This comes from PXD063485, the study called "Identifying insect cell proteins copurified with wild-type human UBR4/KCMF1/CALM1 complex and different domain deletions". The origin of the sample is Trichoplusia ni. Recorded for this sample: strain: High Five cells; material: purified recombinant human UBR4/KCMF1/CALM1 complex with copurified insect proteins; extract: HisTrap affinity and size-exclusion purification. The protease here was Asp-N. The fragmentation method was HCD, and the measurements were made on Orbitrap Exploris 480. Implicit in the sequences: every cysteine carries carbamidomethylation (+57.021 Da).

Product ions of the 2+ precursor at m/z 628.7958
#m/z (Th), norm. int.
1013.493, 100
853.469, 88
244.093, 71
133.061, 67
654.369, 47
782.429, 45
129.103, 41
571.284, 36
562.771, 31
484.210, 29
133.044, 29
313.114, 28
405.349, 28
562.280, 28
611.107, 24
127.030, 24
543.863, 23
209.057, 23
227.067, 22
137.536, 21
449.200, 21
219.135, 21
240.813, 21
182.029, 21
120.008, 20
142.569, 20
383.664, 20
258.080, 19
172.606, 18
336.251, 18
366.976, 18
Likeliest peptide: DQCAQHRAASL
Posterior probability: 99%
Mods: only the fixed ones | Chemical formula: C49H81N19O18S | Calculated monoisotopic mass: 1255.5728 Da | Precursor error: +3.4 ppm | Intensity explained: 53% | Bonds covered: 7 of 10 | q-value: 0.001 | Species: Trichoplusia ni
Explained peaks: immonium C(cam) (133.044); y2 (219.135); b2-NH3 (227.067); b2 (244.093); b8 2+ (484.210); y10-H2O 2+ (562.280); y10-NH3 2+ (562.771); y10 2+ (571.284); y6 (654.369); y7 (782.429); y8 (853.469); y9 (1013.493)